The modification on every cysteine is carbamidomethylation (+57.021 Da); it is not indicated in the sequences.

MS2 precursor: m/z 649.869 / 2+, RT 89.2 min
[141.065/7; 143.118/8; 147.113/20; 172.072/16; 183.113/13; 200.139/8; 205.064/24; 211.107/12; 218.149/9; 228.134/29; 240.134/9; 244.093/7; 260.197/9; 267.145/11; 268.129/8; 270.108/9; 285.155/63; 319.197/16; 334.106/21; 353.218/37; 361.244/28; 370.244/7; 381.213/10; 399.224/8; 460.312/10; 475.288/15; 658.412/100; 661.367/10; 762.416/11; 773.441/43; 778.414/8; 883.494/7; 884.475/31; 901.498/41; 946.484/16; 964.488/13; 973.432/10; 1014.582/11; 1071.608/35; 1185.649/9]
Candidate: INGLQDPTVTLK 99%
PTMs: none
Chemical formula: C57H99N15O19
Monoisotopic mass: 1297.7242 Da
Explained intensity: 68%
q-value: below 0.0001
Protein: Uncharacterized protein (Bd0674, Q6MQ13)
Species: Bdellovibrio bacteriovorus
Assigned peaks:
[141.065/7 (n/a); 143.118/8 (n/a); 147.113/20 (y1); 172.072/16 (int NG); 183.113/13 (n/a); 200.139/8 (a2); 205.064/24 (n/a); 211.107/12 (b2-NH3); 218.149/9 (n/a); 228.134/29 (b2); 240.134/9 (n/a); 244.093/7 (int QD); 260.197/9 (y2); 267.145/11 (b3-H2O); 268.129/8 (b3-NH3); 270.108/9 (n/a); 285.155/63 (b3); 319.197/16 (n/a); 334.106/21 (n/a); 353.218/37 (n/a); 361.244/28 (y3); 370.244/7 (n/a); 381.213/10 (b4-NH3); 399.224/8 (int PTVT); 460.312/10 (y4); 475.288/15 (n/a); 658.412/100 (y6); 661.367/10 (n/a); 762.416/11 (n/a); 773.441/43 (y7); 778.414/8 (n/a); 883.494/7 (y8-H2O); 884.475/31 (y8-NH3); 901.498/41 (y8); 946.484/16 (n/a); 964.488/13 (n/a); 973.432/10 (n/a); 1014.582/11 (y9); 1071.608/35 (y10); 1185.649/9 (y11)]

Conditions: Experimental condition: organism: Bdellovibrio bacteriovorus; material: cells; extract: whole cell extract; method: Q Exactive, HCD, 120 min gradient. The protein sample was treated with trypsin for digestion. For these spectra the fragmentation method was HCD.